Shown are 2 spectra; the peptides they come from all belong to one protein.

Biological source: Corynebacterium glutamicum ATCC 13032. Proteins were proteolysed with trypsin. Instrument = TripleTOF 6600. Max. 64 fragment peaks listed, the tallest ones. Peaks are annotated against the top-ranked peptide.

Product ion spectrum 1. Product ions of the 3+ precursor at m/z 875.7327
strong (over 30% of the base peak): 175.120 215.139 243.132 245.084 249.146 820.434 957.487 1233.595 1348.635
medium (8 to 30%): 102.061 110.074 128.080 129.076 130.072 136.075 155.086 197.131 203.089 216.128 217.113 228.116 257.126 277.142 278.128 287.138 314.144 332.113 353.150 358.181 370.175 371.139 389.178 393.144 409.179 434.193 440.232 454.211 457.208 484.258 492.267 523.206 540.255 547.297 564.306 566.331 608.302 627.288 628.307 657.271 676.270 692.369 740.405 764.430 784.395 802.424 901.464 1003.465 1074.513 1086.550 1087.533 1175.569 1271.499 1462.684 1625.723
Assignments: 110.07 [imm H], 136.08 [imm Y], 175.12 [y1], 215.14 [a2], 217.11 [y3-H2O(2+)], 243.13 [b2], 287.14 [y2-NH3], 314.14 [int. AGQG], 547.30 [y4-NH3], 564.31 [y4], 608.30 [y10-H2O(2+)], 692.37 [y5], 802.42 [y7-H2O], 820.43 [y7], 957.49 [y8], 1086.55 [y9], 1233.60 [y10], 1348.64 [y11], 1462.68 [y12], 1625.72 [y13]
Call: IEAGQGSDELYNDFEHGAQLFER (prob. 0.99)

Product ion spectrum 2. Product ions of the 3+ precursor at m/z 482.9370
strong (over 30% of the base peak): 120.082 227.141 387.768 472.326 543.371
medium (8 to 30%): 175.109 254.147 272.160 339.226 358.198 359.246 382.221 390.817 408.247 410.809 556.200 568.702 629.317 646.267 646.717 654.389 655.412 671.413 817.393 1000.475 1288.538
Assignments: 120.08 [imm F], 254.15 [b3-H2O], 272.16 [b3], 359.25 [y3], 472.33 [y4], 543.37 [y5], 629.32 [b6], 654.39 [y6-NH3], 671.41 [y6]
Call: LGTIEDFQALLAR (prob. 0.99)

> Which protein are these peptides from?
Alpha-1,4-glucan:maltose-1-phosphate maltosyltransferase (glgE, Q8NR39).

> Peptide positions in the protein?
IEAGQGSDELYNDFEHGAQLFER (109-131), LGTIEDFQALLAR (289-301).

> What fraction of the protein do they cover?
36 of its 675 residues (5%).